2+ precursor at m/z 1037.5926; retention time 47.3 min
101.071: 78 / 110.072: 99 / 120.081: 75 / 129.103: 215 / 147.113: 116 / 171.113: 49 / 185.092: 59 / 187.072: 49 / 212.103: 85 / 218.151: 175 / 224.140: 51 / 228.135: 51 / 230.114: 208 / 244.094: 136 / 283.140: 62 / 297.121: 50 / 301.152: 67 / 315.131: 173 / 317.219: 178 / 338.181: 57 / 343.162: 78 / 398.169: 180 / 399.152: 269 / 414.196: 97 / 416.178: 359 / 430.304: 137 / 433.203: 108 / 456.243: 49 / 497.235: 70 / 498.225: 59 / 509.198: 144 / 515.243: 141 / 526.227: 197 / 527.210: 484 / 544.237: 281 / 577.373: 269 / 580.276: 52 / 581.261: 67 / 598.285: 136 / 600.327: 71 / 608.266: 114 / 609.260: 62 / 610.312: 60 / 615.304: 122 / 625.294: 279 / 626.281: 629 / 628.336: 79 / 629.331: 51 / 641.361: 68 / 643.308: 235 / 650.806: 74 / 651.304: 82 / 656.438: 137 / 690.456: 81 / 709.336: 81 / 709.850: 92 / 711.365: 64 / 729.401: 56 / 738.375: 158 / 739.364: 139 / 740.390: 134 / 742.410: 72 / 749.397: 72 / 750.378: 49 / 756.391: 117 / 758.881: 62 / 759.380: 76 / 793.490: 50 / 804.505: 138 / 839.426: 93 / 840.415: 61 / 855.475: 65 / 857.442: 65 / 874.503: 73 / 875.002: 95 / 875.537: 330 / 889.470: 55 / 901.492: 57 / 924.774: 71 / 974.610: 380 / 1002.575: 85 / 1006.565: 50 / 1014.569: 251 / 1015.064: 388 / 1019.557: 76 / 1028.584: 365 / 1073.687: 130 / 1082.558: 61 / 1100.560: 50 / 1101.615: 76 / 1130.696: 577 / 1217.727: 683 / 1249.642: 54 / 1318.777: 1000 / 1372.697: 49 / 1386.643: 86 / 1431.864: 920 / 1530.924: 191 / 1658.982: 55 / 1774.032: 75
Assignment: QTADQVLTSGVVANIFLVAK
Confidence: very likely
Modified residues: none
Chemical formula: C93H156N24O29
Monoisotopic mass: 2073.1470 Da
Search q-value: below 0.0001
Protein: Phosphoglycerate kinase (pgk, P62423)
Location: 225-244
Order taken from the database: Q1-T2
Peak annotations:
101.071: a1
120.081: F immonium
129.103: y1-H2O
147.113: y1
171.113: int(VA)
187.072: int(AD)
212.103: b2-H2O
218.151: y2
228.135: int(QV)
230.114: b2
244.094: int(DQ)
283.140: b3-H2O
301.152: b3
315.131: int(ADQ)
317.219: y3
343.162: int(DQV)
398.169: b4-H2O
399.152: b4-NH3
416.178: b4
430.304: y4
526.227: b5-H2O
527.210: b5-NH3
544.237: b5
577.373: y5
625.294: b6-H2O
626.281: b6-NH3
643.308: b6
690.456: y6
738.375: b7-H2O
739.364: b7-NH3
756.391: b7
804.505: y7
839.426: b8-H2O
840.415: b8-NH3
857.442: b8
875.537: y8
974.610: y9
1028.584: precursor-H2O 2+
1073.687: y10
1082.558: b11-H2O
1100.560: b11
1130.696: y11
1217.727: y12
1318.777: y13
1431.864: y14
1530.924: y15
1658.982: y16
1774.032: y17

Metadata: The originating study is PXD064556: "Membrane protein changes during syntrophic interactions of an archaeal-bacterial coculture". The study covers Nitratidesulfovibrio vulgaris str. Hildenborough and Methanococcus maripaludis S2. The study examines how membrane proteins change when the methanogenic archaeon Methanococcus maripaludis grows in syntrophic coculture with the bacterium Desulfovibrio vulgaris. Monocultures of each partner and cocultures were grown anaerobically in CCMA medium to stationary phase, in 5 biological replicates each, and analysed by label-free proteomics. Recorded for this sample: treatment: monoculture; material: whole cells; medium: CCMA medium, anaerobic, 37 °C; time: stationary phase. Digest: trypsin. Fragment spectra were generated by HCD and measured on Orbitrap Exploris 480.